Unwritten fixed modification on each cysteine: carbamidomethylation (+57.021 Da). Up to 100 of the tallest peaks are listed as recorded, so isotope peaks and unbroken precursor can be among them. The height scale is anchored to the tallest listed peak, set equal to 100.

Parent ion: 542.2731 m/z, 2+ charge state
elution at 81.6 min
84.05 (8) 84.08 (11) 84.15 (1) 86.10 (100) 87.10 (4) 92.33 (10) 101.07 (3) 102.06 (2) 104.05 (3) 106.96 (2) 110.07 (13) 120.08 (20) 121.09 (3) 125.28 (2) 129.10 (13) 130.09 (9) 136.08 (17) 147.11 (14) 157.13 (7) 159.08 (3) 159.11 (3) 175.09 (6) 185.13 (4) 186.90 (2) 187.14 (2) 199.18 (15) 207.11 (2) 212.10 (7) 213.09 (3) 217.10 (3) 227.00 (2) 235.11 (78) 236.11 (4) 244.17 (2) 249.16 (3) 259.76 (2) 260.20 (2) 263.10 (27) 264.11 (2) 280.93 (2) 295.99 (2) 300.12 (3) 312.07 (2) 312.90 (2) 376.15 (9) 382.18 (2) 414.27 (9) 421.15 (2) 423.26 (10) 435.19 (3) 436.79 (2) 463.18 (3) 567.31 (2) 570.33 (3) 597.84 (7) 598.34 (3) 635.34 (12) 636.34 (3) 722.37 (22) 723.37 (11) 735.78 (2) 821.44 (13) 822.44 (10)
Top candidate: DFVSPDYLK (secure)
Elemental formula: C51H74N10O16
Theoretical neutral mass: 1082.5284 Da
Precursor error: +3.0 ppm
Share of listed intensity explained: 73%
Bonds covered: 6 of 8
Observed mass: 1082.532 Da
Order not fixed by the main ion series: D1-F2, P5-D6
What each peak is:
m/z 84.08: imm. K-NH3
m/z 86.10: imm. L/I
m/z 87.10: imm. L/I M+1
m/z 120.08: imm. F
m/z 121.09: imm. F M+1
m/z 129.10: y1-H2O
m/z 130.09: y1-NH3
m/z 136.08: imm. Y
m/z 147.11: y1
m/z 213.09: int PD
m/z 235.11: a2
m/z 236.11: a2 M+1
m/z 260.20: y2
m/z 263.10: b2
m/z 264.11: b2 M+1
m/z 300.12: int SPD
m/z 376.15: int PDY
m/z 423.26: y3
m/z 463.18: int SPDY
m/z 635.34: y5
m/z 636.34: y5 M+1
m/z 722.37: y6
m/z 723.37: y6 M+1
m/z 821.44: y7
m/z 822.44: y7 M+1

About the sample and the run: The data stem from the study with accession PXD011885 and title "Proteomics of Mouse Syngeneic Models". Species of origin: Mus musculus. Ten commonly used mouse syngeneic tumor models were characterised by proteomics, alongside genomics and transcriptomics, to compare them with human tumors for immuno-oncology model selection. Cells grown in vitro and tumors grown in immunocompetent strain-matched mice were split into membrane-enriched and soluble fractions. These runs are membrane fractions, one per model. Experimental condition: strain: A20; tumor type: B cell lymphoma; extract: membrane-enriched fraction. Proteins were cut into peptides with trypsin. Fragment spectra were generated by HCD and measured on Q Exactive.